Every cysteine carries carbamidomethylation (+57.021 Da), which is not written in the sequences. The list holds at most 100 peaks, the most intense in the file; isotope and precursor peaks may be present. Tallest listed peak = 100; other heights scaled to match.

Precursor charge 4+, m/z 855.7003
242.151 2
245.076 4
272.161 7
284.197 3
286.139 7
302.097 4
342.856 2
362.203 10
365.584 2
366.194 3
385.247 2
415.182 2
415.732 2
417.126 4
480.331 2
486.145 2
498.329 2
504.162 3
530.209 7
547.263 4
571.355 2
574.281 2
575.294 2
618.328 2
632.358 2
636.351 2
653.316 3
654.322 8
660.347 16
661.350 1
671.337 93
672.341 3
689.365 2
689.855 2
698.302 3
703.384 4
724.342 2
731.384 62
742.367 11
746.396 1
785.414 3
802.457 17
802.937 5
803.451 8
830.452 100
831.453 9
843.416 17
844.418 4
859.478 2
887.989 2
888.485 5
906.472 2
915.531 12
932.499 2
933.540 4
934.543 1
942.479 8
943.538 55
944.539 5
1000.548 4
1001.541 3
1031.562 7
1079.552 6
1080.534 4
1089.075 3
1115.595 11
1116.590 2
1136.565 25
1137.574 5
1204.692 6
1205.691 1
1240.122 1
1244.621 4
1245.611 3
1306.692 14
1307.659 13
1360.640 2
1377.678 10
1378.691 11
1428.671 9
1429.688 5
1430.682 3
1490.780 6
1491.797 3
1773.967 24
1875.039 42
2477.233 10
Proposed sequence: DRQFLAVIGDEDSVTGLLLAGIGHVTAPPDSQK
Conf.: 0.99
Monoisotopic mass: 3418.7732 Da; Precursor mass error: -0.3 ppm; Share of listed intensity explained: 80%; Bonds covered: 22 of 32; Taxon: Sordaria macrospora; Stretches of unproven order: D1-F4, D12-V14, G16-L17, G21-I22, P29-D30, S31-K33
Labelled peaks:
ion	m/z
int(LAG)	242.151
int(DE)	245.076
int(TGL)	272.161
int(LAV)	284.197
int(IGD)	286.139
int(GDE)	302.097
y3	362.203
b6^2	366.194
int(TGLL)	385.247
int(IGDE)	415.182
b7^2	415.732
int(GDED)	417.126
b4	547.263
y5	574.281
y6-H2O	653.316
y6-NH3	654.322
b5	660.347
b5 13C	661.350
y6	671.337
y6 13C	672.341
y14^2	689.365
a6	703.384
b6	731.384
y7	742.367
y16^2	802.457
b7	830.452
b7 13C	831.453
y8	843.416
y8 13C	844.418
y9	942.479
b8	943.538
b8 13C	944.539
b9	1000.548
y10	1079.552
b10	1115.595
b10 13C	1116.590
y11	1136.565
y11 13C	1137.574
b11	1244.621
y13	1306.692
b13-H2O	1428.671
y15	1490.780
y18	1773.967
y19	1875.039
y25	2477.233

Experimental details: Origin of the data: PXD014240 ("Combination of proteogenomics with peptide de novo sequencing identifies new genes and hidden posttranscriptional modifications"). Biological source: Sordaria macrospora. Conditions of this sample: strain: R19027 (wild type); genotype: wild type; genome: PRJNA391581; material: mycelium; time: 7 days; medium: BMM liquid medium; method: trypsin digestion, pH 8. Peptides were produced with trypsin as the protease.